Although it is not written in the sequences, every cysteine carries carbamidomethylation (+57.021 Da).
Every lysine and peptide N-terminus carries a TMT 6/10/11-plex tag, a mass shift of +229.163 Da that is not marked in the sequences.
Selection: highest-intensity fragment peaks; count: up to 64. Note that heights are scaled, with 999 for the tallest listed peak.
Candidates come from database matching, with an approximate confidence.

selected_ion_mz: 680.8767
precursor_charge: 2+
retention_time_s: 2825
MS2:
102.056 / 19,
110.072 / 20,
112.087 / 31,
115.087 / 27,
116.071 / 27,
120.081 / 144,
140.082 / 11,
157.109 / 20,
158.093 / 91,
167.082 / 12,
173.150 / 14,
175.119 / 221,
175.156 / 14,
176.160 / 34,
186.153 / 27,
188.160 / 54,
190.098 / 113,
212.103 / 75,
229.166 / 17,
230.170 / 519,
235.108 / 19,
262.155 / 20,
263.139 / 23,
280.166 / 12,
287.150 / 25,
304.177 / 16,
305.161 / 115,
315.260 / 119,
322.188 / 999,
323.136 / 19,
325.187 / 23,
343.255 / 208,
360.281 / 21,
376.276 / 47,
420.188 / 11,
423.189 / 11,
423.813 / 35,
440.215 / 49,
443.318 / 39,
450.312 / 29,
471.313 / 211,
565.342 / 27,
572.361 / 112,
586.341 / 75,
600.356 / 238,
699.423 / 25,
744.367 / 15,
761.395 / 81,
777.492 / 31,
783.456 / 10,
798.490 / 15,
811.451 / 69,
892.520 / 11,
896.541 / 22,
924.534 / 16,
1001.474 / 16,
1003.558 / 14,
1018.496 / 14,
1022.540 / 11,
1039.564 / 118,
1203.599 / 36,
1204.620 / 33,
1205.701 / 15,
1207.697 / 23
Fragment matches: 102.056 (immonium E), 112.087 (immonium R-NH3), 120.081 (immonium F), 157.109 (y1-H2O), 158.093 (y1-NH3), 175.119 (y1), 212.103 (internal-PN), 230.170 (intact tag), 304.177 (y2-H2O), 305.161 (y2-NH3), 315.260 (a1), 322.188 (y2), 325.187 (internal-PNL), 343.255 (b1), 420.188 (y3-NH3), 440.215 (internal-PNLD), 443.318 (a2), 471.313 (b2), 572.361 (a3), 600.356 (b3), 744.367 (y6-NH3), 761.395 (y6), 783.456 (a5), 811.451 (b5), 896.541 (a6), 924.534 (b6), 1001.474 (y8-NH3), 1018.496 (y8), 1022.540 (b7-NH3), 1039.564 (b7)
Possible peptides:
1. LQEPNLDFR - 0.99
Modifications: only the fixed ones | Elemental formula: C58[13C]4H98N15[15N]O18 | Calculated monoisotopic mass: 1359.7350 Da | Precursor mass error: +2.9 ppm | Intensity explained: 80% | Bond coverage: 7 of 8 | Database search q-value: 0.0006 | Stretches of unproven order: P4-N5

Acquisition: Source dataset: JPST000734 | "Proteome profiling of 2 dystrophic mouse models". Sample from Mus musculus. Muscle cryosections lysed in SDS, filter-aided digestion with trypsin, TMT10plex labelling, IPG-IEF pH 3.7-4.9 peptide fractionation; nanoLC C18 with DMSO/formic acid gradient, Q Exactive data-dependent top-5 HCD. Proteolytic enzyme: trypsin. The measurements used Q Exactive as the mass spectrometer and HCD for fragmentation.